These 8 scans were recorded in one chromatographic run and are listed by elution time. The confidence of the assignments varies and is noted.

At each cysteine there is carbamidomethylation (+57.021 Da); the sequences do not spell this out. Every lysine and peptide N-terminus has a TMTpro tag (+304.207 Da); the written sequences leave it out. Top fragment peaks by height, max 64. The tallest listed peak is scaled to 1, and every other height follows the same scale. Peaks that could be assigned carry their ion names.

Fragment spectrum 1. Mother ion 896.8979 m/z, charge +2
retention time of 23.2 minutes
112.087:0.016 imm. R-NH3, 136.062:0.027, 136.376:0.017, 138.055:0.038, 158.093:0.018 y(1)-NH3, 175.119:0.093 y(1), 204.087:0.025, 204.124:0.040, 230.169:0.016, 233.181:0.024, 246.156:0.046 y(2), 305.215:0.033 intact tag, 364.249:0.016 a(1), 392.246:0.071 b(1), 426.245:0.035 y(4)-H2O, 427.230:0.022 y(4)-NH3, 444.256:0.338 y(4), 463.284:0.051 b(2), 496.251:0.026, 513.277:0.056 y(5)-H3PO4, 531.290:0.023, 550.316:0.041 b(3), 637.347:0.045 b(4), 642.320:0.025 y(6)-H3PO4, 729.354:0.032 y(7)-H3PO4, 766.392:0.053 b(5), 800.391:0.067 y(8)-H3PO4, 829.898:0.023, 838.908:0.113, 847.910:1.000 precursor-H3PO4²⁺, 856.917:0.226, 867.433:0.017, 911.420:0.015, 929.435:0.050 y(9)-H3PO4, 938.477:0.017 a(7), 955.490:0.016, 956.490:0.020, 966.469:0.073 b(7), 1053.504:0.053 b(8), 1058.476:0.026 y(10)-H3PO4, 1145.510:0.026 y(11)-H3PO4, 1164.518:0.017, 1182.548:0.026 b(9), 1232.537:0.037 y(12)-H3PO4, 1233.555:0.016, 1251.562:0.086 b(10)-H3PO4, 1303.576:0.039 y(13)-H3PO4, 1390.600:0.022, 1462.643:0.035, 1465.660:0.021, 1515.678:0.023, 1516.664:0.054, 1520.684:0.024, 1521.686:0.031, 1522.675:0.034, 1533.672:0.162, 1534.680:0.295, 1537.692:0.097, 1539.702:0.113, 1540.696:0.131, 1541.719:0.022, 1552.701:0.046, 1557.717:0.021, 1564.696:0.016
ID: SASSEEASES(ph)PTAR, high
Modifications: phosphorylation on S10; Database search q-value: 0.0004; Species: Homo sapiens; Stretches of unproven order: E6-A7, P11-T12

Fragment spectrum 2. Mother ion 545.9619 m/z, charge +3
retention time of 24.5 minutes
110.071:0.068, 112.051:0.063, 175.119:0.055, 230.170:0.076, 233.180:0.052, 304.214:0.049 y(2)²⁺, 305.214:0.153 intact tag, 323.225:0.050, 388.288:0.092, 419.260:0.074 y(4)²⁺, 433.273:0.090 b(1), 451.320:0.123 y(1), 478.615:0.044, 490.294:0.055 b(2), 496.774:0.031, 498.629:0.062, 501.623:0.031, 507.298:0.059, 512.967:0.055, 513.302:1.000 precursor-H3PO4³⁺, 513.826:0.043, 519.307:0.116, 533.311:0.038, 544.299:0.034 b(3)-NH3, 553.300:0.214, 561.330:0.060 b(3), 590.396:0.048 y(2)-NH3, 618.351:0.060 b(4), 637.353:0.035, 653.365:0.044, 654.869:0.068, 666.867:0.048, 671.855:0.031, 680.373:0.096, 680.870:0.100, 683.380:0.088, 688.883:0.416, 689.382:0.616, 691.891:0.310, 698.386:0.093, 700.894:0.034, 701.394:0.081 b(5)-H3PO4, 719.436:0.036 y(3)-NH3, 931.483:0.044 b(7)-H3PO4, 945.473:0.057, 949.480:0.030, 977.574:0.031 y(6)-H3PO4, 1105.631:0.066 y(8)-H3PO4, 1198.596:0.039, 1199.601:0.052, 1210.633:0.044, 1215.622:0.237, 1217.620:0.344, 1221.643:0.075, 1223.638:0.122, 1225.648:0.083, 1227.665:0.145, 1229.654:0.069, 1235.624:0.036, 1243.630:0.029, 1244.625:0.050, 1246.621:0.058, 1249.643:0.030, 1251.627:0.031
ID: QGAGT(ph)TERK, high
Modifications: phosphorylation on T5; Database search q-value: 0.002; Species: Homo sapiens; Stretches of unproven order: T6-E7

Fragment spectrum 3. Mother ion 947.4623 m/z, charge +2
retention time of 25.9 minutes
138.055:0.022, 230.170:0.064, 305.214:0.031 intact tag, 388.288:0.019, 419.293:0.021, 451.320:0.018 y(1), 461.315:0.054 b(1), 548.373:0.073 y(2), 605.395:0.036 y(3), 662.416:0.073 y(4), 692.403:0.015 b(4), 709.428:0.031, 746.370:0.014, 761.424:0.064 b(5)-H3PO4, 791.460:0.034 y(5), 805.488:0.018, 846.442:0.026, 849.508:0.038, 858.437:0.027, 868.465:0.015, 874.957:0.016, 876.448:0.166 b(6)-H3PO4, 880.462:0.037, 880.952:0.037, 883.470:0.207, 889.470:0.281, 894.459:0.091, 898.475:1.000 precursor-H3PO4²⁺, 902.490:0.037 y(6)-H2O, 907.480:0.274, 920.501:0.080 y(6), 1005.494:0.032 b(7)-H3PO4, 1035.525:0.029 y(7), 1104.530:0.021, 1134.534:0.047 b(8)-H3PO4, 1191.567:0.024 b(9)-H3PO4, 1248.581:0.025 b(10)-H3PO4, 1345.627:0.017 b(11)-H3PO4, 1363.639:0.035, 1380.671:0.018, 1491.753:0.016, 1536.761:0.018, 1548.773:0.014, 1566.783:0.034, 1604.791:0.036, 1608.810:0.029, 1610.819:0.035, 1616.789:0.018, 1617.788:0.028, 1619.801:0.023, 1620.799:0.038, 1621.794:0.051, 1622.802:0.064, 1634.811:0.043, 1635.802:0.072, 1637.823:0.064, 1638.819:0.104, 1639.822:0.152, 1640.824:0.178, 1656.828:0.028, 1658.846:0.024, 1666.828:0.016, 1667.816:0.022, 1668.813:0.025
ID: RGSSS(ph)DEEGGPK, fairly high
Modifications: phosphorylation on S5; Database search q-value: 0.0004; Species: Homo sapiens; Stretches of unproven order: G2-S4

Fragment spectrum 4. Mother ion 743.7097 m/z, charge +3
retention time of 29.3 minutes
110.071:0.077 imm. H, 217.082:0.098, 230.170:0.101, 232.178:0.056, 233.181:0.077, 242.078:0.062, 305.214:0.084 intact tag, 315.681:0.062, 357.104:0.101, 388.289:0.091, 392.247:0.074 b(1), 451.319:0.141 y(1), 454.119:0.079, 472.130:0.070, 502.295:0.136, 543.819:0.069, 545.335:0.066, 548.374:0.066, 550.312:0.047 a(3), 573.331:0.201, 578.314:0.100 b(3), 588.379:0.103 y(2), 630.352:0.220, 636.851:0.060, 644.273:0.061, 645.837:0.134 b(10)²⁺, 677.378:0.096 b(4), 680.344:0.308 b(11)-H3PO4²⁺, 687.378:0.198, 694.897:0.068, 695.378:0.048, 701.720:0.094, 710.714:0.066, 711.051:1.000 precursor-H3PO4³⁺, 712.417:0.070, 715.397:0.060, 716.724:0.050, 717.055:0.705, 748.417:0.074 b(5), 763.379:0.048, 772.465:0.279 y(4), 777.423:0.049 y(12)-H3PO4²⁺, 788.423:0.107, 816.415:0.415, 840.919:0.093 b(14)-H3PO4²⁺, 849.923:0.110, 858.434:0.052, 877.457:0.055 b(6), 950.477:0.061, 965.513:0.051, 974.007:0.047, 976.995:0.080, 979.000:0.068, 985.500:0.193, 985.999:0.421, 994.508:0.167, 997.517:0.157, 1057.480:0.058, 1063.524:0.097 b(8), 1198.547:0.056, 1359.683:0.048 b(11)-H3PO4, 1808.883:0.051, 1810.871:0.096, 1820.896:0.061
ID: SGEVAEGEARS(ph)PSHK, high
Modifications: phosphorylation on S11; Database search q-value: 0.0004; Species: Homo sapiens; Stretches of unproven order: G2-E3, G7-E8, A9-R10, P12-S13

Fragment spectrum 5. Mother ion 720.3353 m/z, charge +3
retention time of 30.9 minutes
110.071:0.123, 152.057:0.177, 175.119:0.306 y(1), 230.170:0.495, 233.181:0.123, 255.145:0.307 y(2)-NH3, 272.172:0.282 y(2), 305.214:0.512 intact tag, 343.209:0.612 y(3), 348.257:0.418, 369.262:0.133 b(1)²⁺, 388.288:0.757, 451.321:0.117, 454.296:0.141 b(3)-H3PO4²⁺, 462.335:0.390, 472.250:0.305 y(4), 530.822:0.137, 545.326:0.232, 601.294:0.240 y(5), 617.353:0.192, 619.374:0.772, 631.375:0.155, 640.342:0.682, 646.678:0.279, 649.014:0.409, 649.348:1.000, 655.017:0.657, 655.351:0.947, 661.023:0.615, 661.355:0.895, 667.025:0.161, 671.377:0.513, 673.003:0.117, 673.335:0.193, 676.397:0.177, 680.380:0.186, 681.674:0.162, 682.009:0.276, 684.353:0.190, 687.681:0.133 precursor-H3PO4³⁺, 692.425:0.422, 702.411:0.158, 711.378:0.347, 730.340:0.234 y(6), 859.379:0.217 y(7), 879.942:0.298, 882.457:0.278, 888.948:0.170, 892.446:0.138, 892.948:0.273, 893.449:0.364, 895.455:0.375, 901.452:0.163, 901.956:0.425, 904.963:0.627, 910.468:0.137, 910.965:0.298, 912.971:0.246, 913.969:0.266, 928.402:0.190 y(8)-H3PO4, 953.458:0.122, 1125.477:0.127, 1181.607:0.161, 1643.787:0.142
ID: KTS(ph)QS(ph)EEEEAPR, medium / KT(ph)SQS(ph)EEEEAPR, very low
Localization is not certain.
Species: Homo sapiens

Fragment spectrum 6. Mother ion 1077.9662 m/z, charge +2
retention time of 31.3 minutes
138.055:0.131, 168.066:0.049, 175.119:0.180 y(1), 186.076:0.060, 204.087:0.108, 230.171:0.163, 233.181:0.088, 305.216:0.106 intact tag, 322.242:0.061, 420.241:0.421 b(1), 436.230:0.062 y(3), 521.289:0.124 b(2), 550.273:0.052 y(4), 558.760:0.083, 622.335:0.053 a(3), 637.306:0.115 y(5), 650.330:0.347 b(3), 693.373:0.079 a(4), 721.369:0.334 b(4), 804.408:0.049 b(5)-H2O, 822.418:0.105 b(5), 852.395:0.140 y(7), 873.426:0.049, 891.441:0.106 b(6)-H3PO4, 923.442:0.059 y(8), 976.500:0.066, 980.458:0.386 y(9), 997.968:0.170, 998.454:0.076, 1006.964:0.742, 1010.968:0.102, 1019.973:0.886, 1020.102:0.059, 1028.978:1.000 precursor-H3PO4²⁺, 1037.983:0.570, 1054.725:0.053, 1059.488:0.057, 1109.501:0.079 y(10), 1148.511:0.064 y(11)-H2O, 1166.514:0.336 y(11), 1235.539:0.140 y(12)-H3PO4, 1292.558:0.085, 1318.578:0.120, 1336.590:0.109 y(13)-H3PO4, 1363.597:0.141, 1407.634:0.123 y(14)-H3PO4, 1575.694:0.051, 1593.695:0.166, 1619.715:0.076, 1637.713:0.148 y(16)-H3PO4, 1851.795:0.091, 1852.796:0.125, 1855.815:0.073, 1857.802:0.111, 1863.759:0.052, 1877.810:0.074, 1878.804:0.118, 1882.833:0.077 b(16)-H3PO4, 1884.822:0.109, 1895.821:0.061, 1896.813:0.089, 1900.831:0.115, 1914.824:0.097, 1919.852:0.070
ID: DTEATS(ph)GEGASQSNNFR, high
Modifications: phosphorylation on S6; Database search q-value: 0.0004; Species: Homo sapiens; Stretches of unproven order: S11-Q12, N15-F16

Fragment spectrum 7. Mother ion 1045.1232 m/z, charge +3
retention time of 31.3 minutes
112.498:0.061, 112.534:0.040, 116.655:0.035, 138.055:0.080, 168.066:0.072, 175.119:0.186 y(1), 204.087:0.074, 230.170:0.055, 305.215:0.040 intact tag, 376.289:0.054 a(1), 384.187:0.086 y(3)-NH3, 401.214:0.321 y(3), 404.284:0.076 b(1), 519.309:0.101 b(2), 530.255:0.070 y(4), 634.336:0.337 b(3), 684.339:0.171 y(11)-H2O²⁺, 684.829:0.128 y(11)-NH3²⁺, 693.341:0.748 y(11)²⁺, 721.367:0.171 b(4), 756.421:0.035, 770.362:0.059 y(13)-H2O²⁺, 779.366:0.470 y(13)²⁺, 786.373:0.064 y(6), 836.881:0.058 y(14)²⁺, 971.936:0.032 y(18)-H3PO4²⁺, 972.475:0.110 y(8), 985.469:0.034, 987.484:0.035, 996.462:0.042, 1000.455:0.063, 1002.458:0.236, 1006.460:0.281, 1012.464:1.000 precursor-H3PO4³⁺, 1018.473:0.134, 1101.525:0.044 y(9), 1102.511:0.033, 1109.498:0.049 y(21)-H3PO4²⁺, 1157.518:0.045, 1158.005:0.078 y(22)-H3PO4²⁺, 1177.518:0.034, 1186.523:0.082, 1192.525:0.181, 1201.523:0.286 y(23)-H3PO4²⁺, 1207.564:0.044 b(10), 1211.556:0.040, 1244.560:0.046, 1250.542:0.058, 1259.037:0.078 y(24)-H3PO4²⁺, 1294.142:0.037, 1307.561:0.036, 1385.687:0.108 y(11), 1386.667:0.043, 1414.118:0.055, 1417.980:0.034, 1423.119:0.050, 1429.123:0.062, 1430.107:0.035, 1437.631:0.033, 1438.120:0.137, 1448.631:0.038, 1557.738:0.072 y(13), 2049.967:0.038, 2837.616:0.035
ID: VDDSPSTSGGSS(ph)DGDQRESVQQEPER, low / VDDSPSTSGGS(ph)SDGDQRESVQQEPER, very low / VDDSPS(ph)TSGGSSDGDQRESVQQEPER, very low
Localization is not certain.
Species: Homo sapiens

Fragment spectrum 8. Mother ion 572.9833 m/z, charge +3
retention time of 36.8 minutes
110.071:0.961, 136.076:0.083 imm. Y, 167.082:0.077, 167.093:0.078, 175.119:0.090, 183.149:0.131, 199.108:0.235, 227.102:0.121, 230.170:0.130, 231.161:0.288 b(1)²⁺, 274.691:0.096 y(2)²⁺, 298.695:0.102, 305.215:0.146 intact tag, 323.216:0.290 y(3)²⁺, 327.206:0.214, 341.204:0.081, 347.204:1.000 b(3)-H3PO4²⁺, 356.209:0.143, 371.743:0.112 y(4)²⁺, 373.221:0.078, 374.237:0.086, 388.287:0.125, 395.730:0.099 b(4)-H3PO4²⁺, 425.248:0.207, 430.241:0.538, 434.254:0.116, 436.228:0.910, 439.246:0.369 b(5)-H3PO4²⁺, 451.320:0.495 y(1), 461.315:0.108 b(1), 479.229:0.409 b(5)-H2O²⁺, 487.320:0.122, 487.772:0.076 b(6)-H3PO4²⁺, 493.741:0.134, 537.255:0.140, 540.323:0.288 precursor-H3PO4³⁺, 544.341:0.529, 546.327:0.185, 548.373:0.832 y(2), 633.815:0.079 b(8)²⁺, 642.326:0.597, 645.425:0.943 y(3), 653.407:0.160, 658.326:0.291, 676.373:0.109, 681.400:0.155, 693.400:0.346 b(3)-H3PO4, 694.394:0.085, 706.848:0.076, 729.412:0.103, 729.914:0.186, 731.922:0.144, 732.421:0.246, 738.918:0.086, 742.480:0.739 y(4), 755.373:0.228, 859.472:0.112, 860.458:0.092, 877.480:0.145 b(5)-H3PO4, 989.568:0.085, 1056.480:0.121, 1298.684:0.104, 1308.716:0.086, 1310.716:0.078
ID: RYS(ph)PSPPPK, fairly high
Modifications: phosphorylation on S3; Species: Homo sapiens; Stretches of unproven order: Y2-S5

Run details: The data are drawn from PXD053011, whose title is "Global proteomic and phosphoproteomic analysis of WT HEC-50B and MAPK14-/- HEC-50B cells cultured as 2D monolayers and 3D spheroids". Sample from Homo sapiens. Sample details: strain: HEC-50B; material: cells; time: 12 days culture; extract: phosphopeptides (Fe-NTA enrichment); mixed conditions: wild type and MAPK14 knockout, 2D monolayer and 3D spheroid; fraction: 2. The protein sample was treated with trypsin for digestion. Fragmentation by HCD; spectra measured on Orbitrap Exploris 480.